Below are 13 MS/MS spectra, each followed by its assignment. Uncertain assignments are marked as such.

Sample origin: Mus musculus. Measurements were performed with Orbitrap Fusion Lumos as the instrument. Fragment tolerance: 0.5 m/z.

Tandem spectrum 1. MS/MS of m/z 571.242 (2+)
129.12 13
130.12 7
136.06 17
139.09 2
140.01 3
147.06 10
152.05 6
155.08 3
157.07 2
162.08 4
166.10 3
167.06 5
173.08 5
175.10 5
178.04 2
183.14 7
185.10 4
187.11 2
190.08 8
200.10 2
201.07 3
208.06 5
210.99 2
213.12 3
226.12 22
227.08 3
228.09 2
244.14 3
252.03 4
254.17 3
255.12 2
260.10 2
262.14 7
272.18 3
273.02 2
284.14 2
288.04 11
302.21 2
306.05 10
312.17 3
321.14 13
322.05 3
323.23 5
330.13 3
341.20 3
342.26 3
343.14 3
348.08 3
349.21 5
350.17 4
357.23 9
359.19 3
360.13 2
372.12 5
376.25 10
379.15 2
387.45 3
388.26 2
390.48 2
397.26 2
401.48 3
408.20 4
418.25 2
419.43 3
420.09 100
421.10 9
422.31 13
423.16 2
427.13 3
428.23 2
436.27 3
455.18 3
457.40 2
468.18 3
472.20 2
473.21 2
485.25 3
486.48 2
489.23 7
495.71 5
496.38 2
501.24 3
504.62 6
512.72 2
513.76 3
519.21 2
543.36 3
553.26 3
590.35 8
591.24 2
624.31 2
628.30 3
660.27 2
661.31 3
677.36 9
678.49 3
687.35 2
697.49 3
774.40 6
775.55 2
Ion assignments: -
Best candidate: unknown

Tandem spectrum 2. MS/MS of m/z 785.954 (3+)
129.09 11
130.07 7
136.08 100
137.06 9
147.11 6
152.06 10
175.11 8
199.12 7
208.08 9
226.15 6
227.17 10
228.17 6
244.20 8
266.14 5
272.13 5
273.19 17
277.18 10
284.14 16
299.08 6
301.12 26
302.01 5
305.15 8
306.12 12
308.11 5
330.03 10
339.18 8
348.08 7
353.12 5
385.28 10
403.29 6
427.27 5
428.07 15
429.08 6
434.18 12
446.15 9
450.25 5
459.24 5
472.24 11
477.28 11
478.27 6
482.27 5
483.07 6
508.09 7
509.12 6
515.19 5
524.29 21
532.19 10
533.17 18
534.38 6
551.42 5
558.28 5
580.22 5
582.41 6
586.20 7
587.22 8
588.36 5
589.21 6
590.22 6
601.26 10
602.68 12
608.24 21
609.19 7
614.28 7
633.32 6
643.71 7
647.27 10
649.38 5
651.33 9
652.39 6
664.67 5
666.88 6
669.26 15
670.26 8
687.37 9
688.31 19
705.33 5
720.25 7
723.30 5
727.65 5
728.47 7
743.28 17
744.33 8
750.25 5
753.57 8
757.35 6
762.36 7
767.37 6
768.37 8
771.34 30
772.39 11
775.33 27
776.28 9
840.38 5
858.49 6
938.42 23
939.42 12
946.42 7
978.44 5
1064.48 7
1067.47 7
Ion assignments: y1 +K (147.11), y2 +H (284.14), y3 +T (385.28), y4 +S (472.24), y5 +E (601.26), y6 +S (688.31), y7 +S (775.33), y8 +Y (938.42), y9 +E (1067.47), y15^3+ (602.68), b2 +HY (301.12), b5 +YSG (608.24), b6 +Y (771.34), y1-H2O (129.09), y2-H2O (266.14), y7-H2O (757.35), b3-H2O (446.15), b4-H2O (533.17), a2 (273.19), a6 (743.28), prec-H3PO4^3+ (753.57), immonium Y (136.08), b5 M+1 (609.19), b6 M+1 (772.39), y7 M+1 (776.28), y8 M+1 (939.42)
Best candidate: HYYSGYSS(ph)S(ph)PEYSSESTHK (prob. 65%); else HYYSGYS(ph)SS(ph)PEYSSESTHK (prob. 25%); else HYYSGYS(ph)S(ph)SPEYSSESTHK (prob. 10%)

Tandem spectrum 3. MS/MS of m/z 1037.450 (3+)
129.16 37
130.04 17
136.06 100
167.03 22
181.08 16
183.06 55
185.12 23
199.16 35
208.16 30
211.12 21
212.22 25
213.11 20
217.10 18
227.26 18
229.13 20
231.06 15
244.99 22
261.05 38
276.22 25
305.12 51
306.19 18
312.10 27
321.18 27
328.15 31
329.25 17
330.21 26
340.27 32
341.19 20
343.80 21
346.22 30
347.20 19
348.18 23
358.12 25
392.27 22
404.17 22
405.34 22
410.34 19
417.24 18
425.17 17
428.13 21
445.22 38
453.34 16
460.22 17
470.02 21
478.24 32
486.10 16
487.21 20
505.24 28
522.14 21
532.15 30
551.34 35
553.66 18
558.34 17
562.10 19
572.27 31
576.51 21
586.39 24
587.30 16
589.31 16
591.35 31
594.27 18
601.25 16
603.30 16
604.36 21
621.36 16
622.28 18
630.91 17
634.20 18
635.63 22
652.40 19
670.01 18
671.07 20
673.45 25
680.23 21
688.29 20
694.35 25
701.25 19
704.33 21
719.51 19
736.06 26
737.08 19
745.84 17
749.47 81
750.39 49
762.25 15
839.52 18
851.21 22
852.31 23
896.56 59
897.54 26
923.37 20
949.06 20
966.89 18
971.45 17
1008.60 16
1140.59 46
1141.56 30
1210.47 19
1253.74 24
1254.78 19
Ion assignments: y3 +SAK (305.12), y4 +V (404.17), y5 +F (551.34), y6 +T (652.40), y7 +P (749.47), y8 +F (896.56), y10 +DE (1140.59), y11 +I (1253.74), b2 +M(ox)K (276.22), b4 +ES(ph) (572.27), b5 +E (701.25), y1-H2O (129.16), b5-H3PO4 (603.30), b6-H3PO4 (704.33), a10 (1210.47), y7 M+1 (750.39), y8 M+1 (897.54), y10 M+1 (1141.56), y11 M+1 (1254.78)
Best candidate: M(ox)KES(ph)ETFSDSS(ph)PIEIIDEFPTFVSAK (prob. 25%); else M(ox)KESETFSDS(ph)S(ph)PIEIIDEFPTFVSAK (prob. 20%); else M(ox)KESETFS(ph)DSS(ph)PIEIIDEFPTFVSAK (prob. 15%); else M(ox)KESET(ph)FSDSS(ph)PIEIIDEFPTFVSAK (prob. 15%); else something else (prob. 25%)

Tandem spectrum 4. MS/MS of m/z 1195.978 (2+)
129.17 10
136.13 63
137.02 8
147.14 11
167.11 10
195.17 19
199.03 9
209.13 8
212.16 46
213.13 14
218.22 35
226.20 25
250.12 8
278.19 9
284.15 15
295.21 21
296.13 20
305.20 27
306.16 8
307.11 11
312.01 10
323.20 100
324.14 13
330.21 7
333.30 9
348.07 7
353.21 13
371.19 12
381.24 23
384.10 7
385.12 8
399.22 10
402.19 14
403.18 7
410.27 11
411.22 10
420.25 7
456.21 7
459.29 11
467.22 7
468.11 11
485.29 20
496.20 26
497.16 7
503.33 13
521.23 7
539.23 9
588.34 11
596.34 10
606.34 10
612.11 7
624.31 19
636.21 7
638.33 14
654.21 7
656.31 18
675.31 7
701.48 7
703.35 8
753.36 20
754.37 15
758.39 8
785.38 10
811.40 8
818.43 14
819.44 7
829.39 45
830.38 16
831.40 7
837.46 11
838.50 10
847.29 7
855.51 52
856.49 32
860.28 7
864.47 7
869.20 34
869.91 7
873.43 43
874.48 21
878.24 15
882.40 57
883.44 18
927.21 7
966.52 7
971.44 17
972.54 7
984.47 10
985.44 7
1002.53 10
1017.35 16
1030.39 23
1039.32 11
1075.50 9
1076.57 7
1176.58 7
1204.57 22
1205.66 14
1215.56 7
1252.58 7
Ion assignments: y1 +K (147.14), y2 +A (218.22), y3 +D (333.30), y4 +S (420.25), y9 (971.44), b5 (539.23), b6 +P (636.21), y1-H2O (129.17), y4-H2O (402.19), y5-H3PO4 (503.33), y9-H3PO4 (873.43), y10-H3PO4 (1002.53), y17-H3PO4^2+ (829.39), b2-H2O (199.03), b5-H2O (521.23), b10-NH3 (1017.35), y9 M+1 (972.54)
Best candidate: ESPPQPPADDGAEEPGSET(ph)SDAK (prob. 55%); else ESPPQPPADDGAEEPGSETS(ph)DAK (prob. 30%); else ESPPQPPADDGAEEPGS(ph)ETSDAK (prob. 15%)

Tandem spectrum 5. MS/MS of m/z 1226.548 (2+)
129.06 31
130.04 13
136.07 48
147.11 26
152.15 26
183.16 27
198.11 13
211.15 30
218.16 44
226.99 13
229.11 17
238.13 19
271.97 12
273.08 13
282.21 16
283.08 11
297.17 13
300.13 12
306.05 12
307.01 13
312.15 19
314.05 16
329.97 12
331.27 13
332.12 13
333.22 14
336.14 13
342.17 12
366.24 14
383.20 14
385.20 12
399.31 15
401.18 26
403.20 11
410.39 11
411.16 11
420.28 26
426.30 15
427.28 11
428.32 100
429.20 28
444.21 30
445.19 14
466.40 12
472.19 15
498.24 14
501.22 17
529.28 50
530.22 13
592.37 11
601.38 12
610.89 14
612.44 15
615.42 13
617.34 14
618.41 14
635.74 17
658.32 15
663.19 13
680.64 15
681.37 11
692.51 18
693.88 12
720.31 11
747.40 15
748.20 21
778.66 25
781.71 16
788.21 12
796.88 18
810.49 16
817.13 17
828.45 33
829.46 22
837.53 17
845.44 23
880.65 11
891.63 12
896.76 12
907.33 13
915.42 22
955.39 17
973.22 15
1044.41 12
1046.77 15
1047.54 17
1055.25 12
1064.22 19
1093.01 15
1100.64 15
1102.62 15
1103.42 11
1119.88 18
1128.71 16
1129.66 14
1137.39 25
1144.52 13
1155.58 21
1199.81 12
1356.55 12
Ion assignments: -
Best candidate: no confident match

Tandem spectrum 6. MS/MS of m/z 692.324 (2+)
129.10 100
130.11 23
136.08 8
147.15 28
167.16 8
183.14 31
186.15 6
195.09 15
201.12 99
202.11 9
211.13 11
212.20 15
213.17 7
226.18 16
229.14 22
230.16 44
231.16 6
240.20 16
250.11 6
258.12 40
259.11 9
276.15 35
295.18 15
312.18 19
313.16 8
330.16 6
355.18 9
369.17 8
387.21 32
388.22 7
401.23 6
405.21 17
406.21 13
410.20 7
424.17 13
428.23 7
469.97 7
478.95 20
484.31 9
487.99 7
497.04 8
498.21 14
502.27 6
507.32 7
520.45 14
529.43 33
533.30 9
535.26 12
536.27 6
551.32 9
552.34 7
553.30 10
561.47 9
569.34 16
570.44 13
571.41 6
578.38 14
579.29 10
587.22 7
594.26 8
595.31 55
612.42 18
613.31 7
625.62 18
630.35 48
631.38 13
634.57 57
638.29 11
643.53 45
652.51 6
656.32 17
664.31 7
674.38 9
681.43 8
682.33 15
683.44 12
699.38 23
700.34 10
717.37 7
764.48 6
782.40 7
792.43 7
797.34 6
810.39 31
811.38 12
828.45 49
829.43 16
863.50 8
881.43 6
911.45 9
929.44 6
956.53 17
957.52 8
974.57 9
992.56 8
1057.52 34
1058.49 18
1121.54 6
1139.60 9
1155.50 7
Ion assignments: y1 +K (147.15), y2 +E (276.15), b3 +EEK (387.21), b4 +P (484.31), b7 +SEK (828.45), y1-H2O (129.10), b3-H2O (369.17), b5-H2O (553.30), b6-H2O (682.33), b7-H2O (810.39), b8-H3PO4 (911.45), b8-NH3 (992.56), b10-H3PO4 (1139.60), prec-H3PO4^2+ (643.53), b3 M+1 (388.22), b7 M+1 (829.43)
Best candidate: EEKPSEKT(ph)VEK (prob. 95%)

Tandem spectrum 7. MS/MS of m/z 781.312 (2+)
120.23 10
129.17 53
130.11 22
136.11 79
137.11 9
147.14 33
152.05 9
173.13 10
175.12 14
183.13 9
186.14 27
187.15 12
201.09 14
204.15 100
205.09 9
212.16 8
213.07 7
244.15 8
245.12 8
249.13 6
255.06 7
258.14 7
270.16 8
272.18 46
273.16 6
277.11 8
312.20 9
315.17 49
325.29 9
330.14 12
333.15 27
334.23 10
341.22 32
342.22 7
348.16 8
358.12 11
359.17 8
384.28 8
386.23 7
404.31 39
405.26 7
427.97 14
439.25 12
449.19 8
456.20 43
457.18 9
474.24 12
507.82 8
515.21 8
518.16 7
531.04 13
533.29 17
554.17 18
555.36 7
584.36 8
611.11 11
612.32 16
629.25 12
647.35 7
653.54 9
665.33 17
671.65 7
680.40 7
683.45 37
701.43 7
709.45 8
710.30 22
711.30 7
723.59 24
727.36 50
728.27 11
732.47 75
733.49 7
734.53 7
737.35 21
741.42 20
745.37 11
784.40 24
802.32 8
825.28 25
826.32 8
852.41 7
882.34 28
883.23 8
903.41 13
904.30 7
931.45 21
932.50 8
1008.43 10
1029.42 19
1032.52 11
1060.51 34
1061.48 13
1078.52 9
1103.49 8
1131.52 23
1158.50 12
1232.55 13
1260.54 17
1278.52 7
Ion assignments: y1 +R (175.12), y5 (629.25), b2 +KG (186.14), b3 +E (315.17), b4 +A (386.23), b5 +E (515.21), y2-H2O (272.18), y4-H3PO4 (474.24), y4-H2O (554.17), y5-H2O (611.11), y6-H2O (710.30), y7-H3PO4 (745.37), y7-H2O (825.28), y8-H3PO4 (802.32), y8-H2O (882.34), y9-H2O (1029.42), y10-H3PO4 (1078.52), y10-H2O (1158.50), y12-H3PO4 (1278.52), b7-H2O (701.43), a4 (358.12), prec-H3PO4^2+ (732.47), immonium F (120.23), y4-H2O M+1 (555.36)
Best candidate: KGEAEFGDVGDS(ph)DR (prob. 99%)

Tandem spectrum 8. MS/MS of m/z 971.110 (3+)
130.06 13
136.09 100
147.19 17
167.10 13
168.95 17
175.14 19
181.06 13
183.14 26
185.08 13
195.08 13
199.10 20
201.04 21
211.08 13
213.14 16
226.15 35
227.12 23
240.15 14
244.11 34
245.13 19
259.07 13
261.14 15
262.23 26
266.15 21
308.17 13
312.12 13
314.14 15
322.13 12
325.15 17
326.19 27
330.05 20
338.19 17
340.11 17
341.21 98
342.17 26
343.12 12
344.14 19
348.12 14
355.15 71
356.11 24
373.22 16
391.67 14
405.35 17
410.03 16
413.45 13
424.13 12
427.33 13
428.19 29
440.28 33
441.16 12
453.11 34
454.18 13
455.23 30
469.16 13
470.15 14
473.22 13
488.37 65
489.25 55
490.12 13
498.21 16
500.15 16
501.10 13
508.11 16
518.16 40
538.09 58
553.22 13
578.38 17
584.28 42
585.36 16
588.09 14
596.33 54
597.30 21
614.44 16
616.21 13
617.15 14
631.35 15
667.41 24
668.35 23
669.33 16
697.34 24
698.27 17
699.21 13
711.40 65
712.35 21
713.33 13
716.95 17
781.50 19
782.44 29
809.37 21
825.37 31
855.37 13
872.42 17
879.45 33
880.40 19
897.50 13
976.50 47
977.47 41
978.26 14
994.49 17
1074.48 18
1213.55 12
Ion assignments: -
Best candidate: unassigned

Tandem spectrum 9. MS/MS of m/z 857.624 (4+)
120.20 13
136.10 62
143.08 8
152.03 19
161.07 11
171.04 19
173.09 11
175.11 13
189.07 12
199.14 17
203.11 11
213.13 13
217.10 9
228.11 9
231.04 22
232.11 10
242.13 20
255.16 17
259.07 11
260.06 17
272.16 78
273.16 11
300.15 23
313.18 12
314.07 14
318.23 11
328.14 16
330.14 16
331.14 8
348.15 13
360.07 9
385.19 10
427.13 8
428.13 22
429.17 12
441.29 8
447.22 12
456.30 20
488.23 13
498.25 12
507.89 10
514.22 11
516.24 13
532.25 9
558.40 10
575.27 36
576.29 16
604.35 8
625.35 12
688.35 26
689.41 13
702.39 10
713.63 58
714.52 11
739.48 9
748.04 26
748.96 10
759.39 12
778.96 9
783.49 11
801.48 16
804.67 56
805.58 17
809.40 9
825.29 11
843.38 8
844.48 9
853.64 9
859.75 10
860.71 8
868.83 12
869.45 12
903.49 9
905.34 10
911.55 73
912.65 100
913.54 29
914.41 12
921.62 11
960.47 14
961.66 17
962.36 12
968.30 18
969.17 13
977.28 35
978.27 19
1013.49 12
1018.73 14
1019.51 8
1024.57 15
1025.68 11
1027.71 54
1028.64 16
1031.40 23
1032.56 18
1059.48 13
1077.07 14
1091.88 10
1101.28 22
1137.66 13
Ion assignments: y1 +R (175.11), y2 +P (272.16), y4 +SE (488.23), y5 +S (575.27), y6 +L (688.35), y7 +L (801.48), y9 +EE (1059.48), y12^2+ +PIR (713.63), y16^2+ (961.66), b2 +ST (189.07), b3 +E (318.23), b4 +E (447.22), y14-H3PO4^2+ (804.67), y16-H3PO4^2+ (912.65), y17-H3PO4^2+ (977.28), y18-H3PO4^2+ (1027.71), b2-H2O (171.04), b3-H2O (300.15), b9-H3PO4 (960.47), b10-H3PO4 (1031.40), a2 (161.07), immonium F (120.20), y5 M+1 (576.29), y6 M+1 (689.41), b10-H3PO4 M+1 (1032.56)
Best candidate: STEES(ph)LSEDAFTESELS(ph)PIREELLSSEPR (prob. 70%); else STEESLS(ph)EDAFTESELS(ph)PIREELLSSEPR (prob. 20%); else STEESLSEDAFT(ph)ESELS(ph)PIREELLSSEPR (prob. 10%)

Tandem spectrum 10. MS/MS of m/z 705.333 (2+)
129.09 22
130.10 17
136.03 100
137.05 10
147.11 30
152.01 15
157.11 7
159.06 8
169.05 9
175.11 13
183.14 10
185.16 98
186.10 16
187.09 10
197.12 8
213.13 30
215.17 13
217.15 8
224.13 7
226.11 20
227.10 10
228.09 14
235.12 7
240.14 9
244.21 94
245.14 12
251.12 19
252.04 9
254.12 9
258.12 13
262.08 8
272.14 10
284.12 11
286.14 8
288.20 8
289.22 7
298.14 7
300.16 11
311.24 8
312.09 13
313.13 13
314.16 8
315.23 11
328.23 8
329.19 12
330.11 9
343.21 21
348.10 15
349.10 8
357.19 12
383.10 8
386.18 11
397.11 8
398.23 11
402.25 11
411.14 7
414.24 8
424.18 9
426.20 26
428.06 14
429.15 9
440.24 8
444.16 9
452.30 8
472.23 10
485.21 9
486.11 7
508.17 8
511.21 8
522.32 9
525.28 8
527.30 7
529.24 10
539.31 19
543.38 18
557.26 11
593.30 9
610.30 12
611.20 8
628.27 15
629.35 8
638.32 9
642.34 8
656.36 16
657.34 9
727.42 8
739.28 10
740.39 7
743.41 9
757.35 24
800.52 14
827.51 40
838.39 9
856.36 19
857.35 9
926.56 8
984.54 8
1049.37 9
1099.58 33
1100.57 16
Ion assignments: y1 +K (147.11), y2 +P (244.21), y3 +V (343.21), y4 +E (472.23), y5 +A (543.38), y6 +L (656.36), y7 +S (743.41), y8 +G (800.52), b2 +LV (213.13), b3 +D (328.23), b5 +S(ph)D (610.30), y1-H2O (129.09), y2-H2O (226.11), y5-H2O (525.28), y10-H3PO4 (984.54), y11-H3PO4 (1099.58), b4-H3PO4 (397.11), b10-H2O (1049.37), a2 (185.16), a3 (300.16), y11-H3PO4 M+1 (1100.57)
Best candidate: LVDS(ph)DGSLAEVPK (prob. 98%)

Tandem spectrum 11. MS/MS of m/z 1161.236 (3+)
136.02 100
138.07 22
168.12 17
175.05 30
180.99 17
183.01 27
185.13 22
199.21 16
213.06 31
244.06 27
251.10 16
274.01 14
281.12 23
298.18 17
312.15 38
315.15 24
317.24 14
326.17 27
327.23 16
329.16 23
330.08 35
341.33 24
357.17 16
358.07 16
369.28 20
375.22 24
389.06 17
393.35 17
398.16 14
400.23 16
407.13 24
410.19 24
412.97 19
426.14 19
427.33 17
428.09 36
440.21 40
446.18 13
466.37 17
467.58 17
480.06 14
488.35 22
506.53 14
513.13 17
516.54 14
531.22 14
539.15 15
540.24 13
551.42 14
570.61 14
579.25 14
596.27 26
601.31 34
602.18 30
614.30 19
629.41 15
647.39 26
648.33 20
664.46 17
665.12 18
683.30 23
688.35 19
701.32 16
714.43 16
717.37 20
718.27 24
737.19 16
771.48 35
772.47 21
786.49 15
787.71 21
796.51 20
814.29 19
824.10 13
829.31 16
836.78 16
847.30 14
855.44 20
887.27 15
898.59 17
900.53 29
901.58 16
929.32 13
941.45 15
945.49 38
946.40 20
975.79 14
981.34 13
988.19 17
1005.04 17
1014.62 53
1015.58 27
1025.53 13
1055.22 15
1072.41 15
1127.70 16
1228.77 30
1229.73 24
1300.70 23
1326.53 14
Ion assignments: y1 +R (175.05), y3 +AE (375.22), y4 +L (488.35), y5 +L (601.31), y6 +I (714.43), y7 +G (771.48), y8 +E (900.53), y9 +N (1014.62), y10 +L (1127.70), y11 +T (1228.77), b2 +S(ph)L (281.12), b3 +E (410.19), b5 +QY (701.32), y3-H2O (357.17), b3-H3PO4 (312.15), b4-H3PO4 (440.21), b5-H2O (683.30), b8-H3PO4 (945.49), immonium Y (136.02), y7 M+1 (772.47), y8 M+1 (901.58), b8-H3PO4 M+1 (946.40), y9 M+1 (1015.58), y11 M+1 (1229.73)
Best candidate: S(ph)LEQYDQVPDGVSGTSLPDLATLNEGILLAER at M+1 (prob. 90%)

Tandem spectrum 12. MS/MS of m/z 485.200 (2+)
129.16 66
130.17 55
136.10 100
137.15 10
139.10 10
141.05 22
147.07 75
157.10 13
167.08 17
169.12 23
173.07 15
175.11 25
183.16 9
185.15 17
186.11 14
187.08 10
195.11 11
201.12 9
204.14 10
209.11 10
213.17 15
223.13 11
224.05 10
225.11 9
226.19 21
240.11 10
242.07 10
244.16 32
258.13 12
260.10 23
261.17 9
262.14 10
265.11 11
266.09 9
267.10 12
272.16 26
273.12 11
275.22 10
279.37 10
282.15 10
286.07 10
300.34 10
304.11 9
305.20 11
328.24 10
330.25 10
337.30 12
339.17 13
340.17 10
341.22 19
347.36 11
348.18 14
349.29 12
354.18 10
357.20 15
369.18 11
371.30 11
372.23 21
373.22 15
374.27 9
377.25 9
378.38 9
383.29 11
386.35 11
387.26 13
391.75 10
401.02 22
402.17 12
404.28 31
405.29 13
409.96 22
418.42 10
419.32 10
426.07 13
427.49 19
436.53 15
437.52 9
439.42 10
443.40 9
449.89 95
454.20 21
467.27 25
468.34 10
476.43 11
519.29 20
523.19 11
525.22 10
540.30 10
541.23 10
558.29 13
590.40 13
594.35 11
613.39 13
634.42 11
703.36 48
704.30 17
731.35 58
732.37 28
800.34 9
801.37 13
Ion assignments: y1 +K (147.07), y4 +GSL (404.28), y5 +D (519.29), y7 +S(ph)D (801.37), y8^2+ +P (449.89), b2 +AP (169.12), y1-H2O (129.16), y3-NH3 (330.25), y7-H3PO4 (703.36), y8-H3PO4 (800.34), b6-H3PO4 (525.22), a2 (141.05), y2 or y5^2+ (260.10), prec-H2O^2+ (476.43), y7-H3PO4 M+1 (704.30)
Best candidate: APS(ph)DDGSLK (prob. 99%)

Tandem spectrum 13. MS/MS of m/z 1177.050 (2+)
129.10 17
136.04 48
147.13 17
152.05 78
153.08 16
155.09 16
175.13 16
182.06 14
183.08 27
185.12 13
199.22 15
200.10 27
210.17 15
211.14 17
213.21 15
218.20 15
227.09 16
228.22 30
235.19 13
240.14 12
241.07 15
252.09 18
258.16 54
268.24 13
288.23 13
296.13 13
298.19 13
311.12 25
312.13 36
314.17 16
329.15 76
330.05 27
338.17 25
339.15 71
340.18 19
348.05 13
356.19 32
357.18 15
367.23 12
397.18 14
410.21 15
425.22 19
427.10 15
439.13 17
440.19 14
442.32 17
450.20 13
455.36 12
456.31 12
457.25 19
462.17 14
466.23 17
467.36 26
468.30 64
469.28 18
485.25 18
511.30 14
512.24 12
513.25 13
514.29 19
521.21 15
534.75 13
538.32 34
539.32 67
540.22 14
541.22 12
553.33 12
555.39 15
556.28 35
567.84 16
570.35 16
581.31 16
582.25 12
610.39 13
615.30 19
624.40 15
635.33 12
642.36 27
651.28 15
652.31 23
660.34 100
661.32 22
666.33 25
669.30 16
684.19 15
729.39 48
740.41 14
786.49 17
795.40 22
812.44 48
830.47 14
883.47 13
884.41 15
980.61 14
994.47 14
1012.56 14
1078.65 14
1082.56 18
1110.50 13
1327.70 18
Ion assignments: y1 +K (147.13), y2 +A (218.20), y4 +DE (462.17), y6 +PT (660.34), y12^2+ (635.33), b2 +QV (228.22), b3 +Q (356.19), b4 +E (485.25), b5 +A (556.28), b6 +I (669.30), b7 +A (740.41), y1-H2O (129.10), y6-H2O (642.36), y7-H3PO4 (729.39), y8-H3PO4 (830.47), b2-H2O (210.17), b2-NH3 (211.14), b3-H2O (338.17), b3-NH3 (339.15), b4-H2O (467.36), b4-NH3 (468.30), b5-H2O (538.32), b5-NH3 (539.32), b6-H2O (651.28), b6-NH3 (652.31), b10-NH3 (980.61), a4 (457.25), a2 or y2-H2O (200.10), b4-NH3 M+1 (469.28), b5-NH3 M+1 (540.22), y6 M+1 (661.32)
Best candidate: QVQEAIAGISSAAQATS(ph)PTDEAK (prob. 95%)